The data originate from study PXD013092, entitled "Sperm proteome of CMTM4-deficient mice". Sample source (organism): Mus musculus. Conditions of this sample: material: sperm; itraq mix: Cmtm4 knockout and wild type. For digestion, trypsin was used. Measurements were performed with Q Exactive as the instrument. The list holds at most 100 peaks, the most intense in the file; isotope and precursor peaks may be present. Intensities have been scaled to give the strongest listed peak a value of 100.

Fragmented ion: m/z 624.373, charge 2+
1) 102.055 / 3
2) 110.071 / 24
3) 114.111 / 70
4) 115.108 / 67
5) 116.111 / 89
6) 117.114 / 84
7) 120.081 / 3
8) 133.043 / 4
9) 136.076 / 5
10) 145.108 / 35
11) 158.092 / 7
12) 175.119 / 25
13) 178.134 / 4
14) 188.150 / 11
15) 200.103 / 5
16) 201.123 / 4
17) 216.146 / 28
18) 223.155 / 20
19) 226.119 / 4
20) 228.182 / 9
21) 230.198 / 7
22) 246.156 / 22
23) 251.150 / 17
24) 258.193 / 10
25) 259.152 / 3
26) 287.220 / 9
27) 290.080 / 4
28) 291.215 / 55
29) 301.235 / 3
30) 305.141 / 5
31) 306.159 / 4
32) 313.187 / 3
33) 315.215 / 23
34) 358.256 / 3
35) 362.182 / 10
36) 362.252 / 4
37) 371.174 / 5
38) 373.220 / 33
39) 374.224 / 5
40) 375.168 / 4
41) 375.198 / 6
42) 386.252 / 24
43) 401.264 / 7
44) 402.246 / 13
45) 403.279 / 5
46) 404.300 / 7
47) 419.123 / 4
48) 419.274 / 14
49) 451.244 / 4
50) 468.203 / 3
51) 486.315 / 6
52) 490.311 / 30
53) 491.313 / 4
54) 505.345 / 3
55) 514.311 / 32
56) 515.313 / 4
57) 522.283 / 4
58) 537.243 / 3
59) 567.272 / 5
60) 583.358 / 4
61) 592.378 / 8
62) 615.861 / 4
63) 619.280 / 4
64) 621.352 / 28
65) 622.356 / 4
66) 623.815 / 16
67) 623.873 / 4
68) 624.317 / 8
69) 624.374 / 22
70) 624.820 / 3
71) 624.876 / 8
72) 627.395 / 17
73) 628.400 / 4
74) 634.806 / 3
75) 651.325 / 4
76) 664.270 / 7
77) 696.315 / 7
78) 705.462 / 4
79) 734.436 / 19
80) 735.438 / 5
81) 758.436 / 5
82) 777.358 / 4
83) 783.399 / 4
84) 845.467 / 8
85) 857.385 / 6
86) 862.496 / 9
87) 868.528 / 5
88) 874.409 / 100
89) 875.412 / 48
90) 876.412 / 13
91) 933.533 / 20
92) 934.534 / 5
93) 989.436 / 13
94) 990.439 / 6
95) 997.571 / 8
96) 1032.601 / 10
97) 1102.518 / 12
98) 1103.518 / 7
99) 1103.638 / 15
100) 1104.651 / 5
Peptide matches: {"(+144.10)-AVAQLMAQK(+144.10)": 0.99}
Modifications: an iTRAQ 4-plex tag on the N-terminus and an iTRAQ 4-plex tag on K9
Monoisotopic mass: 1246.7311 Da
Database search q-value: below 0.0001
Neutral mass: 1246.731 Da
Peak annotations: tag reporter 116.111, tag reporter 117.114, tag reporter 114.111, tag reporter 115.108, y(1) 291.215, cleaved tag 145.108, b(4) 514.311, y(3) 490.311, y(4) 621.352, b(1) 216.146, b(3) 386.252, b(2) 315.215, precursor^2 624.374, y(7) 933.533, y(5) 734.436, b(5) 627.395, y(2) 419.274, y(2)-NH3 402.246, a(1) 188.150, y(8) 1032.601, y(6) 862.496, a(2) 287.220, precursor^2 M+1 624.876, y(6)-NH3 845.467, y(2)-H2O 401.264, a(4) 486.315, b(6) 758.436, y(5) M+1 735.438, y(7) M+1 934.534, y(3) M+1 491.313, b(4) M+1 515.313, y(4) M+1 622.356, b(5) M+1 628.400, precursor-NH3^2 615.861, int AQL 313.187, a(3) 358.256